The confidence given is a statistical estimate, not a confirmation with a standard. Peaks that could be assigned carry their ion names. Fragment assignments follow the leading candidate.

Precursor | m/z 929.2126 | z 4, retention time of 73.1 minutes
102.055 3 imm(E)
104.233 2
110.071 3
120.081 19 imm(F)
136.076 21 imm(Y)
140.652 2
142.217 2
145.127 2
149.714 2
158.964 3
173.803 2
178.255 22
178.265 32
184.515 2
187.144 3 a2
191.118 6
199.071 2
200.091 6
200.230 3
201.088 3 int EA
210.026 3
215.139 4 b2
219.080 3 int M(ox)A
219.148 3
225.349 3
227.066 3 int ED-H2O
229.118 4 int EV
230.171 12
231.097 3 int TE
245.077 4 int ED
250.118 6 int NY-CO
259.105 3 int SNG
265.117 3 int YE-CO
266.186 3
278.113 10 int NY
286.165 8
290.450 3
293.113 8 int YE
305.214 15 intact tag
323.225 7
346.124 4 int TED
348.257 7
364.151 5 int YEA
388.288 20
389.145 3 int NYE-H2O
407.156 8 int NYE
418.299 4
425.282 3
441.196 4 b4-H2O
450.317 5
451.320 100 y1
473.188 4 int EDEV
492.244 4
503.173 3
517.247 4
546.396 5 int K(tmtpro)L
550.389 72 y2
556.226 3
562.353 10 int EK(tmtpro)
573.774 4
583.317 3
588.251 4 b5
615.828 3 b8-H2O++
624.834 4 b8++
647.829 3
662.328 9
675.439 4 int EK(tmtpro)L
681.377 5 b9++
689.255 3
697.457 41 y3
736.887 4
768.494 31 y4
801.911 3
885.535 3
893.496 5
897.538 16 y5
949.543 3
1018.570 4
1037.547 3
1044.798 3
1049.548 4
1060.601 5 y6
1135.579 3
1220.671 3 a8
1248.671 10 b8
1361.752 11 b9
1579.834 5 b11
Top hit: LTEDEVEK(tmtpro)LM(ox)AGQEDSNGC(cam)INYEAFVK(tmtpro) (prob. 90%)
Modified residues: a TMTpro tag on K8, oxidation on M10, carbamidomethylation on C19 and a TMTpro tag on K27
Theoretical neutral mass: 3712.8097 Da
Mass error: +3.1 ppm
Matched intensity: 66%
Protein's organism: Mus musculus
Precursor neutral mass: 3712.821 Da

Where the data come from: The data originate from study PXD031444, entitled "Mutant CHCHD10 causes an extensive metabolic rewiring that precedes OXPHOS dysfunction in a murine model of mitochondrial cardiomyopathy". The origin of the sample is Mus musculus. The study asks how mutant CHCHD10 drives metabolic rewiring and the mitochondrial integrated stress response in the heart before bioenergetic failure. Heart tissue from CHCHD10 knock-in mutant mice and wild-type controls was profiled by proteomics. Experimental condition: material: heart. Digest: trypsin. These are HCD spectra acquired on Orbitrap Fusion Lumos.